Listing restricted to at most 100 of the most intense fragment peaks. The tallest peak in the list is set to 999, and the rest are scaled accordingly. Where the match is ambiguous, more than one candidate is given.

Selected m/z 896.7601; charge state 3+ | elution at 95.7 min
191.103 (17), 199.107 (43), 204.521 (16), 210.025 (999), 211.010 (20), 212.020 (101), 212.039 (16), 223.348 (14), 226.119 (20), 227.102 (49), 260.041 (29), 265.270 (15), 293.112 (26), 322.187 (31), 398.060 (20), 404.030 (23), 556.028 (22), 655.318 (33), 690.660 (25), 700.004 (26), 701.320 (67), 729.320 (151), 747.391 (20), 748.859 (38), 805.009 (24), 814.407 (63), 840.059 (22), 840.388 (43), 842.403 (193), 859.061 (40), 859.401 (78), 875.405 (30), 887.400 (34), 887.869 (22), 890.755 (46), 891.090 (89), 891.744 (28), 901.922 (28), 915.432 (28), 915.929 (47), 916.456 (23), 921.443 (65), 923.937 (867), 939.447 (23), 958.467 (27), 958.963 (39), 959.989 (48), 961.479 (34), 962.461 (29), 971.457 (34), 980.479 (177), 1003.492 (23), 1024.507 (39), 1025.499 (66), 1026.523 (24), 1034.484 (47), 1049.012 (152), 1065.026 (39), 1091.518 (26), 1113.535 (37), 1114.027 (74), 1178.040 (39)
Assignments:
y6+: 747.391
y14++: 875.405
y15++ +P: 923.937
y16++ +I: 980.479
y17++ +H: 1049.012
y18++ +E: 1113.535
y19++ +E: 1178.040
y20+++ +Y: 840.059
y21+++ +G: 859.061
b6+: 729.320
b7+ +I: 842.403
b8+ +P: 939.447
b13++: 748.859
b16++ +W[+15.9949]NE: 971.457
y7-NH3+: 859.401
y15-NH3++: 915.432
b8-H2O+: 921.443
a6+: 701.320
a7+: 814.407
p-H2O+++: 890.755
p-NH3+++: 891.090
YE internal: 293.112
PGQTRD internal: 655.318
y20+++ iso1: 840.388
y15-NH3++ iso1: 915.929
y18++ iso1: 1114.027
Best hit: LGYEEHIPGQTRDW[+15.9949]NEELQTTR
Estimated confidence: speculative
Observed mass: 2687.258 Da

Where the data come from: The study's record names Homo sapiens and Mus musculus. Cleaved with trypsin. The instrument in this experiment was Q Exactive.